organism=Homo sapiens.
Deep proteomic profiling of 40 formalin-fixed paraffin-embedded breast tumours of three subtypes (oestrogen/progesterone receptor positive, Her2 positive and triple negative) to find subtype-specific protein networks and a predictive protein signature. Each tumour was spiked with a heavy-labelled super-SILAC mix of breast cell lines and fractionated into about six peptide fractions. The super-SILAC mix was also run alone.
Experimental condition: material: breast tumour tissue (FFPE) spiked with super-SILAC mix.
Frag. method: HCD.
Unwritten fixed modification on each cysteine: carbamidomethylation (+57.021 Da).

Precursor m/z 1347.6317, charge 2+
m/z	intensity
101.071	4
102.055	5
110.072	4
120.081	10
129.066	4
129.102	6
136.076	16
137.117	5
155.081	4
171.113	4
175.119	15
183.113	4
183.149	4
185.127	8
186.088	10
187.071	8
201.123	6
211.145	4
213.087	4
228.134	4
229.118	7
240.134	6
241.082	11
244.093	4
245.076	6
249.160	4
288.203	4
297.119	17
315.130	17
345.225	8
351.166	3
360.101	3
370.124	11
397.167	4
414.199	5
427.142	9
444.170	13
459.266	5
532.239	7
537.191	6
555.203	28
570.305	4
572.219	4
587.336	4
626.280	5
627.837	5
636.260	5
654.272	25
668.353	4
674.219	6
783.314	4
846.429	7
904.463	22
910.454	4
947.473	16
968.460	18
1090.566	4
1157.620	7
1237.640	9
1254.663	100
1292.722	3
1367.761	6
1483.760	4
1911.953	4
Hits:
- [Gln->pyro-Glu]-QEEGQVEGQDEDIPPITCVQNGLR (99%)
Mods: cyclisation to pyroglutamate on the N-terminus
Formula: C111H176N32O44S
Calculated monoisotopic mass: 2693.2239 Da
Precursor error: +9.3 ppm
Backbone bonds with an ion: 16 of 23
Protein: Collagen alpha-1(I) chain (COL1A1, P02452)
Position in protein: 23-46
Order taken from the database: Q1-E2, G8-D12, P15-I16, C18-V19
Assigned peaks:
101.071	4	Imm-Q
102.055	5	Imm-E
110.072	4	?
120.081	10	?
129.066	4	?
129.102	6	?
136.076	16	?
137.117	5	?
155.081	4	?
171.113	4	int(GL)
175.119	15	y1
183.113	4	?
183.149	4	int(IP-CO)
185.127	8	?
186.088	10	int(GQ)
187.071	8	int(EG)
201.123	6	int(VE-CO)
211.145	4	int(IP)
213.087	4	a2
228.134	4	int(QV)
229.118	7	int(VE)
240.134	6	?
241.082	11	b2
244.093	4	int(QD)
245.076	6	int(DE)
249.160	4	?
288.203	4	y2
297.119	17	int(EGQ-H2O)
315.130	17	int(EGQ)
345.225	8	y3
351.166	3	?
360.101	3	int(DED)
370.124	11	b3
397.167	4	?
414.199	5	int(EGQV)
427.142	9	b4
444.170	13	int(EEGQ)
459.266	5	y4
532.239	7	?
537.191	6	b5-H2O
555.203	28	b5
570.305	4	y5-NH3
572.219	4	?
587.336	4	y5
626.280	5	a6
627.837	5	?
636.260	5	b6-H2O
654.272	25	b6
668.353	4	?
674.219	6	?
783.314	4	b7
846.429	7	y7
904.463	22	?
910.454	4	?
947.473	16	y8
968.460	18	?
1090.566	4	?
1157.620	7	y10
1237.640	9	y11-NH3
1254.663	100	y11
1292.722	3	?
1367.761	6	y12
1483.760	4	?
1911.953	4	y17